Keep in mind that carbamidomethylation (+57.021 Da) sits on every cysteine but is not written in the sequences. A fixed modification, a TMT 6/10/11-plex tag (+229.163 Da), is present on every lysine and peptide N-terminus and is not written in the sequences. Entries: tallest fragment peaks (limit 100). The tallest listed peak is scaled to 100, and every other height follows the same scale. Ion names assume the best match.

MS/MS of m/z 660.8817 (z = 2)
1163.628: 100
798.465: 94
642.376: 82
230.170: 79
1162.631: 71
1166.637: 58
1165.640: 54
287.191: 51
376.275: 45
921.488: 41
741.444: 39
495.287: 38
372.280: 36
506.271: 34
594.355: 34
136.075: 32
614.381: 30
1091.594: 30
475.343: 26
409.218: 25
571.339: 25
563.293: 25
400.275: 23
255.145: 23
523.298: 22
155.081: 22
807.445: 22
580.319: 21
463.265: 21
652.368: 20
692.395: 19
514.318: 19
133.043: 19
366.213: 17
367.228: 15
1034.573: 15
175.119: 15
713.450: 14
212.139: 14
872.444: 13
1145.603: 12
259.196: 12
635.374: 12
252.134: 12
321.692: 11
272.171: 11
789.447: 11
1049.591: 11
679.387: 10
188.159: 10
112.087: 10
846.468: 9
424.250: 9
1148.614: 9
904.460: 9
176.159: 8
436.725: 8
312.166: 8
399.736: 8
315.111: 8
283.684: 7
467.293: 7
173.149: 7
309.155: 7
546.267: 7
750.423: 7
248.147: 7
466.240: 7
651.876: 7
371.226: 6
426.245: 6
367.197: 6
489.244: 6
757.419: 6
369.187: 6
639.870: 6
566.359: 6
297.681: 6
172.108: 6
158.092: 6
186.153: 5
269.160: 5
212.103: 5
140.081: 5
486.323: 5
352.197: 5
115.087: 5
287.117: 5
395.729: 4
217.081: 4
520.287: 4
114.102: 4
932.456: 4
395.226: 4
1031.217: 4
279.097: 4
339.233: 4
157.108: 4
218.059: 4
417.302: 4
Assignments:
  175.119 y1 +R
  272.171 y2 +P
  426.245 y4 +PG
  523.298 y5 +P
  580.319 y6 +G
  679.387 y7 +V
  750.423 y8 +A
  807.445 y9 +G
  921.488 y10 +N
  1034.573 y11 +I
  287.191 b1 +G
  400.275 b2 +I
  514.318 b3 +N
  571.339 b4 +G
  642.376 b5 +A
  741.444 b6 +V
  798.465 b7 +G
  1049.591 b10 +PPG
  157.108 y1-H2O
  158.092 y1-NH3
  255.145 y2-NH3
  312.166 y3-NH3
  409.218 y4-NH3
  506.271 y5-NH3
  563.293 y6-NH3
  904.460 y10-NH3
  259.196 a1
  372.280 a2
  486.323 a3
  614.381 a5
  713.450 a6
  651.876 precursor-H2O++
  652.368 precursor-NH3++
  155.081 internal GP
  252.134 internal GPP
  309.155 internal GPPG
  112.087 imm R-NH3
  230.170 cleaved tag
Top candidate: GINGAVGPPGPR [99%]
Modifications: only the fixed ones
Elemental formula: C55[13C]4H98N17[15N]O16
Precursor error: -1.8 ppm
Explained intensity: 50%
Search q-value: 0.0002
Protein match: Collagen alpha-1(XII) chain (Col12a1, Q60847)
Likely interfering peptide: HGAVYDTCGPGCVK [z=3] - y1 376.275, b2 424.250, y2 475.343, b3 495.287, b4 594.355, y3 635.374, y4 692.395, b5 757.419, y5 789.447, y6 846.468, b6 872.444

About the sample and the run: Species: Mus musculus. The proteins had been digested by trypsin. Instrument: Q Exactive; fragmentation: HCD.